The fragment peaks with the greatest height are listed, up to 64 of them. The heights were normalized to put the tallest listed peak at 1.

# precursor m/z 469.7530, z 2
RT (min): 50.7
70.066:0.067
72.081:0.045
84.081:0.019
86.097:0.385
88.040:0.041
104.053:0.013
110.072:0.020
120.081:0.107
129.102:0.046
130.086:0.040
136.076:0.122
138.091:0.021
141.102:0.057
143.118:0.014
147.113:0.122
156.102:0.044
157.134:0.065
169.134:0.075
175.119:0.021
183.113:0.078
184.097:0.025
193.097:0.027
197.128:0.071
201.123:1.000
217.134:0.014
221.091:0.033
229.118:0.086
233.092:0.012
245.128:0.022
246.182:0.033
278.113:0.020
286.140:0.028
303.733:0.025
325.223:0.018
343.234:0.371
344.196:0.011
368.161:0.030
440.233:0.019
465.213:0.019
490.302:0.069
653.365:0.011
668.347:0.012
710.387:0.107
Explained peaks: imm(P) 70.07 | imm(V) 72.08 | imm(K-17) 84.08 | imm(L/I) 86.10 | a1 88.04 | imm(F) 120.08 | y1-18 129.10 | y1-17 130.09 | imm(Y) 136.08 | y1 147.11 | internal PV-28 169.13 | internal GY-28 193.10 | internal PV 197.13 | a2 201.12 | internal FP-28 217.13 | internal GY 221.09 | b2 229.12 | internal FP 245.13 | y2 246.18 | b3 286.14 | y3-18 325.22 | y3 343.23 | internal FPV 344.20 | internal GYF 368.16 | internal GYFP 465.21 | y4 490.30 | y5 653.37 | y6 710.39
ID: DLGYFPVK - 99%
Theoretical neutral mass: 937.4909 Da | Mass error: +0.6 ppm | From protein: Nicotinamide phosphoribosyltransferase (FTRO_0012270, A0A3F3GWP9) | Residues: 91-98 | Taxon: Fructobacillus tropaeoli | Neutral mass: 937.491 Da

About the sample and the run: Origin (species): Fructobacillus tropaeoli. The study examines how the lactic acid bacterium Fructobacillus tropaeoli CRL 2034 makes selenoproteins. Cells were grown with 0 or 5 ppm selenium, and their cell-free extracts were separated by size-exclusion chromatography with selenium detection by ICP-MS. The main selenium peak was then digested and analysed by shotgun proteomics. Conditions of this sample: strain: CRL 2034; material: cell-free extract; medium: MRSf; time: 24 h growth; extract: size-exclusion chromatography selenium peak fraction, trypsin digest. Digested with trypsin. Tandem mass spectra were obtained on Q Exactive HF by means of HCD fragmentation.